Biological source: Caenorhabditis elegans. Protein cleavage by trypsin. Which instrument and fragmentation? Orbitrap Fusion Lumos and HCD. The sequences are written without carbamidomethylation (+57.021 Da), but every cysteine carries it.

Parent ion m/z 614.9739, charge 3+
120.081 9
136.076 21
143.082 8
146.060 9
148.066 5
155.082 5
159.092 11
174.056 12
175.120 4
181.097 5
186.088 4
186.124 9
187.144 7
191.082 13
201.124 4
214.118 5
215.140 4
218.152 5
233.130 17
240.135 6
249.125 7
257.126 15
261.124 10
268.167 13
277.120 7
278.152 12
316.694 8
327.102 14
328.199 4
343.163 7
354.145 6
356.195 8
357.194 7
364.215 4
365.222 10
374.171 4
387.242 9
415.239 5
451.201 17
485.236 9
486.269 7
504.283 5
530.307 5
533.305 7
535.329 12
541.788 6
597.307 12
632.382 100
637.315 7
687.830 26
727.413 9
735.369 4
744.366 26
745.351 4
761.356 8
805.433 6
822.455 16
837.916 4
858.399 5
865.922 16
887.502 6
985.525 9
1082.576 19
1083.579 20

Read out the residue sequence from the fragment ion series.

Given a precursor m/z of 614.9739 and a charge of 3+, the neutral mass equals 1841.900 Da.

y ladder from the C-terminus, baseline water + proton = 19.018:
y2 218.152: +199.134 = a gap, perhaps A + K
y3 365.222: +147.070 = F
y5 535.329: +170.107 = a gap, perhaps A + V, or G + L/I
y6 632.382: +97.053 = P
y7 822.455: +190.073 = W(+3.99)
y8 985.525: +163.070 = Y
y9 1082.576: +97.051 = P
How far from the last y ion to MH+? 760.33 = an unresolved gap

b ladder from the N-terminus, baseline proton = 1.007:
b2 143.082: +142.075 = a mass that would fit A + A
b3 257.126: +114.044 = N
b4 356.195: +99.069 = V
b5 485.236: +129.041 = E
b7 761.356: +276.120 = a gap, perhaps E + F
b8 858.399: +97.043 = P

These singly charged ions give only part of the sequence: [gap 142.075]NVE[gap 276.120]PYW(kyn)P[gap 170.107]F[gap 199.134].

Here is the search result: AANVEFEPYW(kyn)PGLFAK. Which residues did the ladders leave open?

Gap 142.075 -> AA (142.074)
Gap 276.120 -> FE (276.111)
Gap 170.107 -> GL (170.106)
Gap 199.134 -> AK (199.132)
Total: 1841.899 Da calculated, 1841.900 Da from the precursor.

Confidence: 90%
Peaks accounted for: 632.382 (y6), 744.366 (y12^2+), 136.076 (Imm-Y), 1083.579 (y9 M+1), 1082.576 (y9), 233.130 (int PY-CO), 451.201 (int PYW(kyn)), 822.455 (y7), 257.126 (b3), 268.167 (y5^2+), 535.329 (y5), 597.307 (y10-H2O^2+), 159.092 (Imm-W), 365.222 (y3), 261.124 (int PY), 485.236 (b5), 186.124 (int NV-CO), 120.081 (Imm-F), 985.525 (y8), 316.694 (y6^2+), 761.356 (b7), 356.195 (b4), 143.082 (b2), 249.125 (int EF-CO), 277.120 (int EF), 343.163 (int NVE), 541.788 (y9^2+), 354.145 (int YW(kyn)), 805.433 (y7-NH3), 218.152 (y2), 214.118 (int NV), 155.082 (int PG), 858.399 (b8), 415.239 (int PGLF), 328.199 (a4), 201.124 (y2-NH3), 374.171 (int FEP), 186.088 (int AN), 735.369 (y12-H2O^2+)